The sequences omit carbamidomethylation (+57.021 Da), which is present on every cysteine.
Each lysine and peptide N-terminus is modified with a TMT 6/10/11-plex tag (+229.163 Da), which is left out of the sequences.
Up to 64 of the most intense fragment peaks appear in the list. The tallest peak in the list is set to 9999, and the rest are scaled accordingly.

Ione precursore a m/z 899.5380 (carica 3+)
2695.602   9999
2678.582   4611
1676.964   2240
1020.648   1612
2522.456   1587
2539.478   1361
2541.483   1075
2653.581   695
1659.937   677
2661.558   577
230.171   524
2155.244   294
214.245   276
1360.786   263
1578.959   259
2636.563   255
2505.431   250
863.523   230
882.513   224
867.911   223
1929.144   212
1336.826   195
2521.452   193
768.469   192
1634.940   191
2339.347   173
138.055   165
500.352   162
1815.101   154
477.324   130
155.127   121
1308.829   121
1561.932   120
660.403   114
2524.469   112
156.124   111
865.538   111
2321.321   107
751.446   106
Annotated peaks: y2 = 477.324; y5 = 1020.648; y8 = 1360.786; y10 = 1815.101; y11 = 1929.144; y13 = 2155.244; b4 = 768.469; b5 = 882.513; b7 = 1336.826; b9 = 1561.932; b10 = 1676.964; b14 = 2321.321; b4-NH3 = 751.446; b7-NH3(2+) = 660.403; b10-NH3 = 1659.937; a7 = 1308.829; tag ion = 230.171
Candidate: RRPENPKPQDGKETK - confident
Molecular formula: C106[13C]16H206N30[15N]4O33; Calculated mass: 2695.5905 Da; Bond coverage: 8 of 14; Protein match: Y-box-binding protein 1 (YBX1, P67809); Residues: 290-304; Measured neutral mass: 2695.592 Da; Order taken from the database: R1-R2, P3-E4, P6-K7, P8-Q9, G11-E13

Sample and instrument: Species sampled: Homo sapiens. The sample: strain: iPSC line with NKX2-1 GFP and SFTPC tdTomato reporters; material: iPSC-derived alveolar epithelial type 2 cells; genotype: doxycycline-inducible KRAS G12D in AAVS1; extract: whole proteome; tmt mix: doxycycline vs vehicle. Protease for the digest: trypsin. Tandem mass spectra were obtained on Q Exactive HF-X. Where isotope peaks gave a fragment's charge, it was converted to its singly charged m/z.